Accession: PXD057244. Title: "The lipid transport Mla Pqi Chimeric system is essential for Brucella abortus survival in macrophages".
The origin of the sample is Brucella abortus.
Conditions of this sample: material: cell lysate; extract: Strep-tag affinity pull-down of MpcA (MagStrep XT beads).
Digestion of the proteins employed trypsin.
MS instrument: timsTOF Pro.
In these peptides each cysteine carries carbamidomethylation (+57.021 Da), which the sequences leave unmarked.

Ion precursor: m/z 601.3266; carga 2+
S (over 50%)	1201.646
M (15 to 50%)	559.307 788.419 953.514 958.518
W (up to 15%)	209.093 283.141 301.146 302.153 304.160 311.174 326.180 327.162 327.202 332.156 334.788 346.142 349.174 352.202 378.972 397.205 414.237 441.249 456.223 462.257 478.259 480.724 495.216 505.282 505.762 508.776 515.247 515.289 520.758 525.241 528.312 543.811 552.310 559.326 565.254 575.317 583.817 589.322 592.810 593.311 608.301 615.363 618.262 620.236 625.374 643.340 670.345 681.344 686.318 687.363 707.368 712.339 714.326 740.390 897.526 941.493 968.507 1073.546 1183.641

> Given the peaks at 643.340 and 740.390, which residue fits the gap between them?
The gap is 97.050, which matches proline (P), residue mass 97.053.

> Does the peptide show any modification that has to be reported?
No, nothing to report.

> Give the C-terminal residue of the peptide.
Residue: lysine (K).

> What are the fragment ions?
349.174: y3 +DSK, 462.257: y4 +I, 559.307: y5 +P, 687.363: y6 +Q, 788.419: y7 +T, 958.518: y9 +GL, 543.811: y10^2 +K, 301.146: b3 +DKG, 414.237: b4 +L, 515.289: b5 +T, 643.340: b6 +Q, 740.390: b7 +P, 968.507: b9 +ID, 670.345: y6-NH3, 941.493: y9-NH3, 283.141: b3-H2O, 397.205: b4-NH3, 592.810: precursor-NH3^2, 1201.646: precursor, 593.311: precursor-NH3^2+i

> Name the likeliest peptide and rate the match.
DKGLTQPIDSK [99%]

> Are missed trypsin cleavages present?
1 missed, following K2.

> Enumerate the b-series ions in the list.
b3, b4, b5, b6, b7 and b9.